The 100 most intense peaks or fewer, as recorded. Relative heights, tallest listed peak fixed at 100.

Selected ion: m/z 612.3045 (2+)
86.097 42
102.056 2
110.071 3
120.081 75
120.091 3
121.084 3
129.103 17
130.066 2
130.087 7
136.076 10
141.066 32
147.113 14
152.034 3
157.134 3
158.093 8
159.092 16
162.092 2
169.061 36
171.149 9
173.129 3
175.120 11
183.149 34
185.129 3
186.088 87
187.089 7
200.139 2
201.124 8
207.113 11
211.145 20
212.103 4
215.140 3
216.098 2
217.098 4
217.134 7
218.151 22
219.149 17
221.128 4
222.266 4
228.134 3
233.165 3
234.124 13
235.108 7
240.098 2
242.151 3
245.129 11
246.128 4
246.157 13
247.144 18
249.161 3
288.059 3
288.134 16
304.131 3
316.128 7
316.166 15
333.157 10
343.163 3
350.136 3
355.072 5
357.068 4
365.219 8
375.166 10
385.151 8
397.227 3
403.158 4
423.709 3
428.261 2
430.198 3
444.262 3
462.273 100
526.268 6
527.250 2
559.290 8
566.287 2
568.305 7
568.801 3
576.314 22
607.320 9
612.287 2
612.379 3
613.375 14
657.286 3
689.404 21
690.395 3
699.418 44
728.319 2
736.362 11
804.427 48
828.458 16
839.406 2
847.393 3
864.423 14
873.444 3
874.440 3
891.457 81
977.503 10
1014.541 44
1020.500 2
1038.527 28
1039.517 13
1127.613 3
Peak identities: 86.10 is imm(L/I) | 120.08 is imm(F) | 121.08 is imm(F) 13C | 129.10 is y_1-H2O | 130.09 is y_1-NH3 | 147.11 is y_1 | 158.09 is a_2 | 169.06 is b_2-NH3 | 186.09 is b_2 | 187.09 is b_2 13C | 200.14 is y_2-H2O | 201.12 is y_2-NH3 | 207.11 is internal FS-CO | 212.10 is internal NP | 217.10 is internal FS-H2O | 217.13 is internal PF-CO | 218.15 is y_2 | 228.13 is internal LN | 235.11 is internal FS | 245.13 is internal PF | 316.13 is b_3-NH3 | 316.17 is internal PFA | 333.16 is b_3 | 343.16 is internal DLN | 350.14 is internal FSD | 365.22 is y_3 | 403.16 is b_4-NH3 | 444.26 is y_4-H2O | 462.27 is y_4 | 559.29 is y_5-NH3 | 576.31 is y_5 | 689.40 is y_6 | 804.43 is y_7 | 873.44 is y_8-H2O | 874.44 is y_8-NH3 | 891.46 is y_8 | 1038.53 is y_9
Hits:
- ANFSDLNPFAK (prob. 99%)
Modifications: none
Molecular formula: C56H82N14O17
Mass error: -3.1 ppm
Matched intensity: 59%
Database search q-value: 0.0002
Neutral mass: 1222.594 Da

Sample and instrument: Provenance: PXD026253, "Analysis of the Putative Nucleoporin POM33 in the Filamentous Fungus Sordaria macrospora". Sampled organism(s): Sordaria macrospora. Experimental condition: material: mycelium; medium: biomalt maize medium (BMM), liquid; time: 3 days growth; extract: anti-TagRFP-T pulldown, in-gel tryptic digest. The peptides result from digestion with trypsin. Tandem mass spectra were obtained on Q Exactive HF. Where isotope peaks gave a fragment's charge, it was converted to its singly charged m/z.